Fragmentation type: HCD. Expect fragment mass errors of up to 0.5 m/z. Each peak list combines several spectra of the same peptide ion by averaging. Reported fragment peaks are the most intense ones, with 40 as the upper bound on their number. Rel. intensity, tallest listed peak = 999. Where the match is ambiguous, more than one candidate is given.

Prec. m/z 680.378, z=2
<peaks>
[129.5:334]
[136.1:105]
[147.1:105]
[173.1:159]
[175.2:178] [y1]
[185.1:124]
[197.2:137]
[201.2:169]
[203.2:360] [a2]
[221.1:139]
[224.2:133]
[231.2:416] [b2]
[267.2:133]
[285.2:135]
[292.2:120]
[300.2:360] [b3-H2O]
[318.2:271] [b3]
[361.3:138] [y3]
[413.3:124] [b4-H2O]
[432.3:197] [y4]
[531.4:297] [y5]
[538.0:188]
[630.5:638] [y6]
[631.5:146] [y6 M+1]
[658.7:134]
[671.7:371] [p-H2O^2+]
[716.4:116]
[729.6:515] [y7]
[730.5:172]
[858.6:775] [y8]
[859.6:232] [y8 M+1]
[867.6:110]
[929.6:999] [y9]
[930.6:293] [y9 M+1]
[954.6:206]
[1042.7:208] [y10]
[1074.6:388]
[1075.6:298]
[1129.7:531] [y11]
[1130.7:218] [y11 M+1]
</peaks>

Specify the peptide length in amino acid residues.
13 residues in total.

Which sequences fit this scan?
{"TESLAEVVVASVR": "99%"}

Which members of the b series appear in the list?
b2 and b3.

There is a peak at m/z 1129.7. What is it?
m/z: 1129.7 | Ion: y11 | Description: the last 11 residues (SLAEVVVASVR), charge 1+

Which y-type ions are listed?
y1, y3, y4, y5, y6, y7, y8, y9, y10 and y11.

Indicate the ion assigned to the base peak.
The annotation at m/z 929.6 is y9, which stands for the last 9 residues (AEVVVASVR), charge 1+.